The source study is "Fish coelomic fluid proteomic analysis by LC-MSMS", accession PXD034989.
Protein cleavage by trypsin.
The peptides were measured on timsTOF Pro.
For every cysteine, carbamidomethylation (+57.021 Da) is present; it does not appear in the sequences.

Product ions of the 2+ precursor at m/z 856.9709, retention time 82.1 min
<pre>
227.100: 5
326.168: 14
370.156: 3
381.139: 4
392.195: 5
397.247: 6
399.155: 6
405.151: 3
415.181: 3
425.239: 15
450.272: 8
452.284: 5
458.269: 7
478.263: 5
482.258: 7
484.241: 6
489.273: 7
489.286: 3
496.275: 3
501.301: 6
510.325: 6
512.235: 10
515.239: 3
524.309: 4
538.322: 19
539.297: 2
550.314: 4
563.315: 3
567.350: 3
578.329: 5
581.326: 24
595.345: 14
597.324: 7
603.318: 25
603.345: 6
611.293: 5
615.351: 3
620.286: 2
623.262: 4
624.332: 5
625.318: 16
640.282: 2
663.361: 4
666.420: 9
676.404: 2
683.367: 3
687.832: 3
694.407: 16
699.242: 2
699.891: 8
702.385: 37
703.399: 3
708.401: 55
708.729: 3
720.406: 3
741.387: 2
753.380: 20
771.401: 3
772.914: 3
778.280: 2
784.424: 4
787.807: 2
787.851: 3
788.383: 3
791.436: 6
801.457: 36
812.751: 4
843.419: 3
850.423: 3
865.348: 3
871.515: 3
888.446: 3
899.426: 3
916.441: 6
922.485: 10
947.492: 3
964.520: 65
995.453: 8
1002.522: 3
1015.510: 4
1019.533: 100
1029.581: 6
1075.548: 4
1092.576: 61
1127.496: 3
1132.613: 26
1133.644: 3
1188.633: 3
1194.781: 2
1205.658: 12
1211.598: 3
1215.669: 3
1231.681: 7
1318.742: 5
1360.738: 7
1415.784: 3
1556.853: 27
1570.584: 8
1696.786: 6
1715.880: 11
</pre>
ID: GVPVEVIPMAYVPVSR
Match probability: 99%
Modifications: none
Error: -3.4 ppm
Explained intensity: 36%
Observed mass: 1711.927 Da
Labelled peaks: {"internal PVE": 326.168, "internal VPVE": 425.239, "y4": 458.269, "b5": 482.258, "internal PVEVI": 538.322, "b6-H2O": 563.315, "b6": 581.326, "a7": 666.420, "b7-H2O": 676.404, "b7": 694.407, "y6-H2O": 702.385, "y6": 720.406, "y7": 791.436, "y8": 922.485, "y9-NH3": 1002.522, "y9": 1019.533, "y10": 1132.613, "y11": 1231.681, "y12": 1360.738, "y14": 1556.853}